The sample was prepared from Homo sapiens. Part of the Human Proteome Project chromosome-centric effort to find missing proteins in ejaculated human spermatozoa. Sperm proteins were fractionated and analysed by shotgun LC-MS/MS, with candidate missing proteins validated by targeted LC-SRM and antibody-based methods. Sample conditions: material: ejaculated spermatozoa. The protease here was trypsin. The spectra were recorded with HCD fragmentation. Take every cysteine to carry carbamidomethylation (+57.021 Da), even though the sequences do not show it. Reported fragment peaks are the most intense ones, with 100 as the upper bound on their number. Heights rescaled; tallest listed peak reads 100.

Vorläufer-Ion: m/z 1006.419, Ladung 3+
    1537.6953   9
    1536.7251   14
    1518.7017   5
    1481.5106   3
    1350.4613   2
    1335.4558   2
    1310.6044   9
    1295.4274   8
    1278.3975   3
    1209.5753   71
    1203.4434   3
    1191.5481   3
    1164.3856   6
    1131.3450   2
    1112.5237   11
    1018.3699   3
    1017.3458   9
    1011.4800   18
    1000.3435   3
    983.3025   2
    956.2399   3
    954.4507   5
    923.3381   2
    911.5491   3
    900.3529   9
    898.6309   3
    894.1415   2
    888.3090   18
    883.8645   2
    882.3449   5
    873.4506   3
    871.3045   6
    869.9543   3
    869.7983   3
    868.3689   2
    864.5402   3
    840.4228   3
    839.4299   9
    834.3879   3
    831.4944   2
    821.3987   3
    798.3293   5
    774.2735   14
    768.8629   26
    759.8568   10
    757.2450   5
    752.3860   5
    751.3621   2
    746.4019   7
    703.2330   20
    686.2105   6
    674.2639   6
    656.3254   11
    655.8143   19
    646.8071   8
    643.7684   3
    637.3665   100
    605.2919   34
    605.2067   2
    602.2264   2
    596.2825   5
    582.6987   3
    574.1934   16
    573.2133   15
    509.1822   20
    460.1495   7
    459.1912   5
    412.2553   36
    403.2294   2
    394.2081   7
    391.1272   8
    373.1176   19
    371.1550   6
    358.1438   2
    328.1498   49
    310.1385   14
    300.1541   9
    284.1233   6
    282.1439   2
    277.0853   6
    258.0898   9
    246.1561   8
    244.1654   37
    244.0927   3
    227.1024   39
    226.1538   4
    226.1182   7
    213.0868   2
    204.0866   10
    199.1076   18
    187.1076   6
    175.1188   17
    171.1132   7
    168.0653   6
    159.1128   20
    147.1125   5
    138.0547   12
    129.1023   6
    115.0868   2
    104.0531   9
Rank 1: SVPCDSNEANEM(ox)MPETPTGDSDPQPAPK
Certainty: leaning, 65%
Other candidates: SVPCDSNEANEMM(ox)PETPTGDSDPQPAPK - doubtful, 35%
Same sequence; the site is what is uncertain.
Marked peaks, assuming the first: 147.1125: y1, 244.1654: y2, 412.2553: y4, 637.3665: y6, 752.3860: y7, 839.4299: y8, 954.4507: y9, 1011.4800: y10, 1112.5237: y11, 1209.5753: y12, 605.2919: y12++, 655.8143: y13++, 1536.7251: y15, 768.8629: y15++, 834.3879: y16++, 187.1076: b2, 1203.4434: b11, 129.1023: y1-H2O, 226.1538: y2-H2O, 1191.5481: y12-H2O, 596.2825: y12-H2O++, 646.8071: y13-H2O++, 1518.7017: y15-H2O, 759.8568: y15-H2O++, 159.1128: a2, 171.1132: internal TP-CO, 199.1076: internal TP, 213.0868: internal DP, 226.1182: internal PQ, 227.1024: internal PE, 244.0927: internal NE, 258.0898: internal PC, 277.0853: internal EM(ox), 282.1439: internal TPT-H2O, 300.1541: internal TPT, 310.1385: internal PET-H2O, 328.1498: internal PET, 358.1438: internal MPE, 371.1550: internal PTGD, 373.1176: internal PCD, 391.1272: internal NEM(ox), 394.2081: internal PQPA, 459.1912: internal MPET, 460.1495: internal PCDS, 573.2133: internal PTGDSD, 574.1934: internal PCDSN, 703.2330: internal PCDSNE, 104.0531: imm(M)